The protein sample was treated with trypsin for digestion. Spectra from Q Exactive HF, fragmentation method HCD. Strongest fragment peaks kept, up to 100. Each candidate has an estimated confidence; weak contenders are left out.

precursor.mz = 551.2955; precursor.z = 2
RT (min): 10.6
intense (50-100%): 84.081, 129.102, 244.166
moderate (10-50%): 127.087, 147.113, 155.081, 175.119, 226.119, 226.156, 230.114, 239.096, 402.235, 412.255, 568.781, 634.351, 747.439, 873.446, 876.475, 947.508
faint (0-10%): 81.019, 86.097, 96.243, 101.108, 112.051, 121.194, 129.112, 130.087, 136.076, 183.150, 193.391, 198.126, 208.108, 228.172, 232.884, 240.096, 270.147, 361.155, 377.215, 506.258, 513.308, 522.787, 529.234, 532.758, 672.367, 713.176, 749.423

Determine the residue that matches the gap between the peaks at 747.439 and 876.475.
The peaks are 129.036 apart, matching glutamate (E) with residue mass 129.043.

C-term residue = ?
Arginine (R).

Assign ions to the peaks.
84.081 (imm K-NH3) | 155.081 (b2) | 747.439 (y6) | 127.087 (a2) | 634.351 (y5) | 947.508 (y8) | 175.119 (y1) | 876.475 (y7) | 226.119 (b3) | 506.258 (y4) | 101.108 (imm K) | 86.097 (imm L/I) | 129.112 (imm R) | 198.126 (a3) | 377.215 (y3) | 208.108 (b3-H2O) | 522.787 (y9 2+)

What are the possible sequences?
GPAELKETTR
Posterior probability: 0.90
Could also be: none in contention

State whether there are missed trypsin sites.
Cleavage did not occur after K6; the total is 1.

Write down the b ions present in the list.
b2 and b3.

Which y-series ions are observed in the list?
y1, y3, y4, y5, y6, y7, y8 and y9.

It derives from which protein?
Multifunctional protein URA2 (URA2, P07259), residues 1526 to 1535.